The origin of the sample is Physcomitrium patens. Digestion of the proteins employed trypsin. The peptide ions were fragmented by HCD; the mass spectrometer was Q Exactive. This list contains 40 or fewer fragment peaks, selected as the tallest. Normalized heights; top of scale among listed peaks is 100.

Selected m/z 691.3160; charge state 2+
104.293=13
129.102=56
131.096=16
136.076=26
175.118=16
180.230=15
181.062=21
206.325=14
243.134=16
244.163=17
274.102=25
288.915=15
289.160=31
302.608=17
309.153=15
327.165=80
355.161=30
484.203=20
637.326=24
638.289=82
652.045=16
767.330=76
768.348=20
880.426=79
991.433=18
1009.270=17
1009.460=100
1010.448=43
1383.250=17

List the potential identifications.
ESGVELEGYENR [0.99]

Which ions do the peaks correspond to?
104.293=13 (?)
129.102=56 (?)
131.096=16 (?)
136.076=26 (imm. Y)
175.118=16 (y1)
180.230=15 (?)
181.062=21 (?)
206.325=14 (?)
243.134=16 (int. EL)
244.163=17 (?)
274.102=25 (b3)
288.915=15 (?)
289.160=31 (y2)
302.608=17 (?)
309.153=15 (?)
327.165=80 (?)
355.161=30 (b4-H2O)
484.203=20 (b5-H2O)
637.326=24 (?)
638.289=82 (y5)
652.045=16 (?)
767.330=76 (y6)
768.348=20 (?)
880.426=79 (y7)
991.433=18 (y8-H2O)
1009.270=17 (?)
1009.460=100 (y8)
1010.448=43 (?)
1383.250=17 (?)

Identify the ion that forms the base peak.
m/z 1009.460, ion y8, the last 8 residues (ELEGYENR), charge 1+.